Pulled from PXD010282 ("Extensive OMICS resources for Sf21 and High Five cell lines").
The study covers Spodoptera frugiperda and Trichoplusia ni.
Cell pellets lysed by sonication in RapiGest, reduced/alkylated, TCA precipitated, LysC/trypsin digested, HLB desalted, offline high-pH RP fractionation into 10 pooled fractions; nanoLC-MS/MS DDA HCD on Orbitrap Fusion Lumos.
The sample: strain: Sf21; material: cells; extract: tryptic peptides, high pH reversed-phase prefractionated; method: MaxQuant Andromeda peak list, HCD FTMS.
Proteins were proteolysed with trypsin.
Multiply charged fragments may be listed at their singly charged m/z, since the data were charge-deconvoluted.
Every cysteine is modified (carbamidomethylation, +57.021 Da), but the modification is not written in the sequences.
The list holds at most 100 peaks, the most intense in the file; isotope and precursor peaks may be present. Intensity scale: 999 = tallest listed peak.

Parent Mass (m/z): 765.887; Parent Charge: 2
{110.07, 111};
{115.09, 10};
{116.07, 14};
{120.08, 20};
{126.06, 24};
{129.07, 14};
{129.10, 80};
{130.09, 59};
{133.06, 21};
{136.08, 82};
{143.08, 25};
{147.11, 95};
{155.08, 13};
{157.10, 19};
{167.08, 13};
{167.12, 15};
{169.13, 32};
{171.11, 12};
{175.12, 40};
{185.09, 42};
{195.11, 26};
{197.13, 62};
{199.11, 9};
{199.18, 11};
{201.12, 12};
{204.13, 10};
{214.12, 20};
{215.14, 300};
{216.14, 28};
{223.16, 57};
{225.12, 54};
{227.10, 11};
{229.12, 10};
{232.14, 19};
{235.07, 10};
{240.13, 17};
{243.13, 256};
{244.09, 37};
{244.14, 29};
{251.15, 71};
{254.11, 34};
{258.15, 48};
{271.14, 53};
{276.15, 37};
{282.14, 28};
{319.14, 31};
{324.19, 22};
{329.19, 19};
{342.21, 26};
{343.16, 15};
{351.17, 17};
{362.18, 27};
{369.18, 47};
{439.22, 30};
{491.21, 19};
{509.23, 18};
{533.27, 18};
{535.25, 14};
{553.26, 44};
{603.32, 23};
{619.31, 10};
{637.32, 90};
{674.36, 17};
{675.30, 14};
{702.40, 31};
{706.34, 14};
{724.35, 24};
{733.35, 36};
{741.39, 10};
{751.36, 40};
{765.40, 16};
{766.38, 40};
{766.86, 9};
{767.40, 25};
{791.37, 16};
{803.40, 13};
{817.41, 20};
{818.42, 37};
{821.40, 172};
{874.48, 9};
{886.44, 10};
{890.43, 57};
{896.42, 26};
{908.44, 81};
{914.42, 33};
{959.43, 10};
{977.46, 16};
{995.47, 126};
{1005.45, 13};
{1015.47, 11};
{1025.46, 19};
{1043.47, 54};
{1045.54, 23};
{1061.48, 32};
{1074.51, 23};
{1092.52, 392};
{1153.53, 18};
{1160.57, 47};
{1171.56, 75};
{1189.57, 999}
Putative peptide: EIVPPSSPSPTYEK - 0.99
Modified residues: none | Chemical formula: C69H107N15O24 | Explained intensity: 71% | Order not fixed by the main ion series: E1-I2, P10-T11
Peak assignments:
- 147.11: y1
- 276.15: y2
- 439.22: y3
- 637.32: y5
- 724.35: y6
- 821.40: y7
- 908.44: y8
- 995.47: y9
- 1092.52: y10
- 1189.57: y11
- 243.13: b2
- 129.10: y1-H2O
- 130.09: y1-NH3
- 258.15: y2-H2O
- 619.31: y5-H2O
- 706.34: y6-H2O
- 803.40: y7-H2O
- 890.43: y8-H2O
- 977.46: y9-H2O
- 1074.51: y10-H2O
- 1171.56: y11-H2O
- 225.12: b2-H2O
- 324.19: b3-H2O
- 215.14: a2
- 157.10: internal PS-CO
- 167.08: internal PS-H2O
- 167.12: internal PP-CO
- 169.13: internal VP-CO
- 171.11: internal PT-CO
- 185.09: internal PS
- 195.11: internal PP
- 197.13: internal VP
- 199.11: internal PT
- 282.14: internal PPS
- 369.18: internal PPSS
- 491.21: internal PTYE
- 553.26: internal PPSSPS
- 675.30: internal PSPTYE
- 136.08: imm Y
- 216.14: a2 iso1
- 244.14: b2 iso1